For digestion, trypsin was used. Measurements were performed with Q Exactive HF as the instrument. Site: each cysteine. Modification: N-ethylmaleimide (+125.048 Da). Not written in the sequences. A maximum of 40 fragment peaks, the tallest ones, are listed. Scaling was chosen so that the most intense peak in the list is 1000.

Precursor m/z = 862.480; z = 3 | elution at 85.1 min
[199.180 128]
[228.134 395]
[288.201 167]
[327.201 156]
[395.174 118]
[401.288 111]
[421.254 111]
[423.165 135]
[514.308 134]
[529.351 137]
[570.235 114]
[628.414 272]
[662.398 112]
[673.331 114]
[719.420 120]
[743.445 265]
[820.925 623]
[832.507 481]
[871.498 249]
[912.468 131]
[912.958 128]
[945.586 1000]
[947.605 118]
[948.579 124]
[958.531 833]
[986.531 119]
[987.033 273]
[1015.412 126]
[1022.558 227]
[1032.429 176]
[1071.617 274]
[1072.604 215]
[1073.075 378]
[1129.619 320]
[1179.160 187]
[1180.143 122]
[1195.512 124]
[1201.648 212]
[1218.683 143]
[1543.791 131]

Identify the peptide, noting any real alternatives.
{"LQLGIHGLIPPCFLSQDVQLLR": "99%"}

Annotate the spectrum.
internal VQ at 228.134 | y2 at 288.201 | y3 at 401.288 | internal LGIH at 421.254 | y4 at 529.351 | internal PPCF at 570.235 | y5 at 628.414 | b6 at 662.398 | b7 at 719.420 | y6 at 743.445 | y13^2+ at 820.925 | b8 at 832.507 | y7 at 871.498 | b9 at 945.586 | y8 at 958.531 | y9 at 1071.617 | y10-17 at 1201.648 | y10 at 1218.683 | y12 at 1543.791

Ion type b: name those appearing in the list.
b6, b7, b8 and b9.

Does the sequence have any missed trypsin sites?
Count: 0.

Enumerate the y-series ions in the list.
y2, y3, y4, y5, y6, y7, y8, y9, y10, y12 and y13.